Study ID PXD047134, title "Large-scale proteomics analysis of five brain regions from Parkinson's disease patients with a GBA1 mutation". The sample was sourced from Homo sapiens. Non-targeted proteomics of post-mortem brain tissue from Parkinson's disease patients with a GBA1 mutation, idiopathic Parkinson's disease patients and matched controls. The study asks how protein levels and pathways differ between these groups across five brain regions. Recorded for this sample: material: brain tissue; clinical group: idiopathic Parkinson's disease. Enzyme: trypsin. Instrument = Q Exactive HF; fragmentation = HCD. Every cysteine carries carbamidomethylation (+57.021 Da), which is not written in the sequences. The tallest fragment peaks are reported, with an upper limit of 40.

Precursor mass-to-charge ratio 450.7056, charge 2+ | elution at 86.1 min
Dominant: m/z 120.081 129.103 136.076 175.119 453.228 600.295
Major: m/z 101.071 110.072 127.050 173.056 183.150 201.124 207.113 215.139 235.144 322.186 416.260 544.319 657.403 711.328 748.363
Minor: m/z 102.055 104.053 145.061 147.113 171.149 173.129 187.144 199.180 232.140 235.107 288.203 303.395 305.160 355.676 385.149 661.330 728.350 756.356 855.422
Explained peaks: y1 +R (175.119); y2 +F (322.186); y3 +M (453.228); y4 +F (600.295); y5 +Q (728.350); b2 +GD (173.056); y2-NH3 (305.160); y5-NH3 (711.328); a2 (145.061); imm Q (101.071); imm M (104.053); imm F (120.081)
Peptide: GDQFMFR
Confidence: confident, 99%
Not ruled out: none
Modifications: none
Chemical formula: C40H57N11O11S
Calculated monoisotopic mass: 899.3960 Da
Precursor mass error: +0.7 ppm
Matched intensity: 43%
Cleavages seen: 5 of 6
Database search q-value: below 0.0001
Source protein: Calcium/calmodulin-dependent protein kinase type IV (CAMK4, Q16566)
Position in protein: 246-252
Species: Homo sapiens
Neutral mass: 899.397 Da